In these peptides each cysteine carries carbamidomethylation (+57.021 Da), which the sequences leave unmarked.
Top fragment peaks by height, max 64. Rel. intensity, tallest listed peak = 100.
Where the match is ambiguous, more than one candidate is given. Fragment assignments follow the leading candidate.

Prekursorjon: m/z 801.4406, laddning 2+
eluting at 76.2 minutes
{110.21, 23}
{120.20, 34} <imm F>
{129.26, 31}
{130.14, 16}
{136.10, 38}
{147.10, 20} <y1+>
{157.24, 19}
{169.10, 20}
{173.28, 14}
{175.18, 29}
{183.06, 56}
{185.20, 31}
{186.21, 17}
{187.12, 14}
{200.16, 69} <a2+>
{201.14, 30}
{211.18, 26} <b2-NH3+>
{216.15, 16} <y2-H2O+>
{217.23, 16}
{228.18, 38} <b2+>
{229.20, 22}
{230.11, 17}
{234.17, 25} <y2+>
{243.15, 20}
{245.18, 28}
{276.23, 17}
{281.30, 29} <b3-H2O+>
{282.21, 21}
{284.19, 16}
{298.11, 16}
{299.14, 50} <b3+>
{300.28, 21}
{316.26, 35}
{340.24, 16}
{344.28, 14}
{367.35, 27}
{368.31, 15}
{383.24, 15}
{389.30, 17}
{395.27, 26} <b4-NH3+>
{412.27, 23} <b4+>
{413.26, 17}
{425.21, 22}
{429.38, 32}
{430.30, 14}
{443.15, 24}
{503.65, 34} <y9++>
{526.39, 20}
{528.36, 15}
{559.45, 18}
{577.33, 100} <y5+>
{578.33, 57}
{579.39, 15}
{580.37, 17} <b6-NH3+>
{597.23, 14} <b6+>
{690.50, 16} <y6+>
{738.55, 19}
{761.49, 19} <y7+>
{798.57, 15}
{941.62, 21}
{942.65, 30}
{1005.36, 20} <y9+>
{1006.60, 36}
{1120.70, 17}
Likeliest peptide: QVAIANPM[Oxidation]ALPFVSK - 0.98
Chemical formula: C73H120N18O20S
Monoisotopic mass: 1600.8647 Da
Order taken from the database: Q1-V2, A5-N6, P7-M8, P11-V13

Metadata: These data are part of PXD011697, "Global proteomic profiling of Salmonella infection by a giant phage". This one is from Salmonella phage SPN3US. Experimental condition: material: cells; medium: M9CA medium with glucose. Proteolysis was carried out with trypsin. Spectra were acquired on Orbitrap Fusion Lumos. MS2 resolution: low (0.5 m/z tolerance).